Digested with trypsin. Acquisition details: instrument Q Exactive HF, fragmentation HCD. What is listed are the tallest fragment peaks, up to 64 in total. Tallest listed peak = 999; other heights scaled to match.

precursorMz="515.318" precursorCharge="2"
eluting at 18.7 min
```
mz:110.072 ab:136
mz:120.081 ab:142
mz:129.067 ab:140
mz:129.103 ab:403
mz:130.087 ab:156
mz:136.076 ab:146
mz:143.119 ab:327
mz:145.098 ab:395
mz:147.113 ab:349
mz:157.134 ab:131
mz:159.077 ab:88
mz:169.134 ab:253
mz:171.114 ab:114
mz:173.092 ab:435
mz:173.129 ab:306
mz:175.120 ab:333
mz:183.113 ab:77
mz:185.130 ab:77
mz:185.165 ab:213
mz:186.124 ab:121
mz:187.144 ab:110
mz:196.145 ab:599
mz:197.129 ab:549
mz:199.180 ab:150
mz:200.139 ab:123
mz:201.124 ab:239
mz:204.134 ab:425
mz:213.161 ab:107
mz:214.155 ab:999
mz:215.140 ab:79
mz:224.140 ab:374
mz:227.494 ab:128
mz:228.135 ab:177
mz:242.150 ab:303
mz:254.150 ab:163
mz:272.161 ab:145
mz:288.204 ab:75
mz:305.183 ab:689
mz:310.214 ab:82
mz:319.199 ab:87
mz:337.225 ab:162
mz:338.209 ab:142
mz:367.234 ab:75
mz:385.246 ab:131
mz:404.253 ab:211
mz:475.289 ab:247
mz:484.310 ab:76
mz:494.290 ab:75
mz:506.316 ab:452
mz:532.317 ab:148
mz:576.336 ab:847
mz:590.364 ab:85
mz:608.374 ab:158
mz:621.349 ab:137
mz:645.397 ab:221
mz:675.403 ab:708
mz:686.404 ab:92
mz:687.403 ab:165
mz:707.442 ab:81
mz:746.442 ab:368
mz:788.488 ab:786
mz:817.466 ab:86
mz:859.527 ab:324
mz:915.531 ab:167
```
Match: QIIVTAVTGK
Reliability: confident, 99%
PTMs: none; Monoisotopic mass: 1028.6230 Da; Matched intensity: 65%; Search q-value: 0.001; Neutral mass: 1028.621 Da; Stretches of unproven order: Q1-I2
Peak annotations:
```
mz:110.072 ab:136 "n/a"
mz:120.081 ab:142 "n/a"
mz:129.067 ab:140 "n/a"
mz:129.103 ab:403 "y1-H2O"
mz:130.087 ab:156 "y1-NH3"
mz:136.076 ab:146 "n/a"
mz:143.119 ab:327 "int AV-CO"
mz:145.098 ab:395 "int TA-CO"
mz:147.113 ab:349 "y1"
mz:157.134 ab:131 "n/a"
mz:159.077 ab:88 "int TG"
mz:169.134 ab:253 "n/a"
mz:171.114 ab:114 "int AV"
mz:173.092 ab:435 "int TA"
mz:173.129 ab:306 "int VT-CO"
mz:175.120 ab:333 "n/a"
mz:183.113 ab:77 "int VT-H2O"
mz:185.130 ab:77 "n/a"
mz:185.165 ab:213 "int IV-CO"
mz:186.124 ab:121 "y2-H2O"
mz:187.144 ab:110 "n/a"
mz:196.145 ab:599 "n/a"
mz:197.129 ab:549 "n/a"
mz:199.180 ab:150 "n/a"
mz:200.139 ab:123 "n/a"
mz:201.124 ab:239 "int VT"
mz:204.134 ab:425 "y2"
mz:213.161 ab:107 "int IV"
mz:214.155 ab:999 "a2"
mz:215.140 ab:79 "n/a"
mz:224.140 ab:374 "b2-H2O"
mz:227.494 ab:128 "n/a"
mz:228.135 ab:177 "n/a"
mz:242.150 ab:303 "b2"
mz:254.150 ab:163 "int VTA-H2O"
mz:272.161 ab:145 "int VTA"
mz:288.204 ab:75 "n/a"
mz:305.183 ab:689 "y3"
mz:310.214 ab:82 "n/a"
mz:319.199 ab:87 "n/a"
mz:337.225 ab:162 "b3-H2O"
mz:338.209 ab:142 "y7++"
mz:367.234 ab:75 "n/a"
mz:385.246 ab:131 "int IVTA"
mz:404.253 ab:211 "y4"
mz:475.289 ab:247 "y5"
mz:484.310 ab:76 "n/a"
mz:494.290 ab:75 "n/a"
mz:506.316 ab:452 "p-H2O++"
mz:532.317 ab:148 "n/a"
mz:576.336 ab:847 "y6"
mz:590.364 ab:85 "n/a"
mz:608.374 ab:158 "b6-H2O"
mz:621.349 ab:137 "n/a"
mz:645.397 ab:221 "n/a"
mz:675.403 ab:708 "y7"
mz:686.404 ab:92 "n/a"
mz:687.403 ab:165 "n/a"
mz:707.442 ab:81 "b7-H2O"
mz:746.442 ab:368 "n/a"
mz:788.488 ab:786 "y8"
mz:817.466 ab:86 "n/a"
mz:859.527 ab:324 "n/a"
mz:915.531 ab:167 "n/a"
```